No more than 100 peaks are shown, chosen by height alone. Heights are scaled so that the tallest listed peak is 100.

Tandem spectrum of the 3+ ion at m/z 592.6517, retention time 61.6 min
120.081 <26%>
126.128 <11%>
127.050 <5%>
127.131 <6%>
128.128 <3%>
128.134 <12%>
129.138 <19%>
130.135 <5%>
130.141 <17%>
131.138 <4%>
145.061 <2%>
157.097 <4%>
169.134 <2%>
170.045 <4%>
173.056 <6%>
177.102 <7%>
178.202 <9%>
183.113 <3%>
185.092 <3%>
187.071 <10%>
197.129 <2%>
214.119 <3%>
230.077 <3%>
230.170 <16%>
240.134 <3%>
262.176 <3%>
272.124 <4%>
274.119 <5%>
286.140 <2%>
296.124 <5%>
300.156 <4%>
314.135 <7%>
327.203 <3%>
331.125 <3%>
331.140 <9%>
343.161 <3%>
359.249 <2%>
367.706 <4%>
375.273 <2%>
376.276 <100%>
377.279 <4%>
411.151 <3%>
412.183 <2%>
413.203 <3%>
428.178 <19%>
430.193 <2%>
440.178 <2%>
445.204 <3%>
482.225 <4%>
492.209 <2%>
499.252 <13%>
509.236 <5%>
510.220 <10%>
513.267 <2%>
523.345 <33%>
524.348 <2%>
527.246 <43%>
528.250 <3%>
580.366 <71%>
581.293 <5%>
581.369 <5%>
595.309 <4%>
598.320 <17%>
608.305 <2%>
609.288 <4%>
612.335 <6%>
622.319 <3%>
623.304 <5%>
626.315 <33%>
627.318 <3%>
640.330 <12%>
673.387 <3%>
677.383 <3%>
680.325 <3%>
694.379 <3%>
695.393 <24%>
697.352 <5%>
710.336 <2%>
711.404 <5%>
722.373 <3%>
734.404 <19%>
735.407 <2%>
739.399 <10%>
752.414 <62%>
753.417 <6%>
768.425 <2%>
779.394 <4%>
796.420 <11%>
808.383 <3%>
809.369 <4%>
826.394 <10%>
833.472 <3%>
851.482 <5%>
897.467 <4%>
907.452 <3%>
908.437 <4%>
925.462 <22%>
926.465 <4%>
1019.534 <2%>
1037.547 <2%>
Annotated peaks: 376.276 [y1 +K[+229.1629]], 523.345 [y2 +F], 262.176 [y2 2+], 580.366 [y3 +G], 695.393 [y4 +D], 752.414 [y5 +G], 851.482 [y6 +V], 1037.547 [y8 +GE], 197.129 [b2 +VP], 413.203 [b4 +SE], 527.246 [b5 +N], 626.315 [b6 +V], 739.399 [b7 +L], 796.420 [b8 +G], 925.462 [b9 +E], 359.249 [y1-NH3], 677.383 [y4-H2O], 734.404 [y5-H2O], 367.706 [y5-H2O 2+], 833.472 [y6-H2O], 1019.534 [y8-H2O], 509.236 [b5-H2O], 510.220 [b5-NH3], 608.305 [b6-H2O], 609.288 [b6-NH3], 722.373 [b7-NH3], 779.394 [b8-NH3], 907.452 [b9-H2O], 908.437 [b9-NH3], 169.134 [a2], 499.252 [a5], 598.320 [a6], 711.404 [a7], 768.425 [a8], 897.467 [a9], 145.061 [int GD-CO], 157.097 [int VG], 173.056 [int GD], 185.092 [int PS], 187.071 [int GE], 214.119 [int NV], 230.077 [int GDG], 272.124 [int VGD], 286.140 [int GEV], 296.124 [int PSE-H2O], 300.156 [int LGE], 314.135 [int PSE], 327.203 [int NVL], 331.125 [int SEN], 343.161 [int ENV], 428.178 [int PSEN], 430.193 [int SENV], 640.330 [int PSENVL], 120.081 [imm(F)], 230.170 [tag ion], 126.128 [reporter ion], 127.131 [reporter ion], 128.128 [reporter ion], 128.134 [reporter ion], 129.138 [reporter ion], 130.135 [reporter ion], 130.141 [reporter ion], 131.138 [reporter ion], 377.279 [y1 isotope], 524.348 [y2 isotope], 528.250 [b5 isotope], 581.369 [y3 isotope], 627.318 [b6 isotope], 735.407 [y5-H2O isotope], 753.417 [y5 isotope], 926.465 [b9 isotope]
Suggested sequence: VPSENVLGEVGDGFK[+229.1629]
ID confidence: 99%
Mods: a TMT 6/10/11-plex tag on K15 | Precursor error: +1.6 ppm | Share of listed intensity explained: 87% | Cleavages seen: 12 of 14 | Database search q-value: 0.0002 | Protein match: Very long-chain specific acyl-CoA dehydrogenase, mitochondrial (Acadvl, P50544) | Taxon: Mus musculus | Precursor neutral mass: 1774.933 Da | Order taken from the database: V1-P2, S3-E4

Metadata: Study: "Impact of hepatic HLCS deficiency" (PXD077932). The sample was prepared from Mus musculus. The protease here was trypsin. Mass spectrometer Orbitrap Fusion Lumos, fragmentation HCD.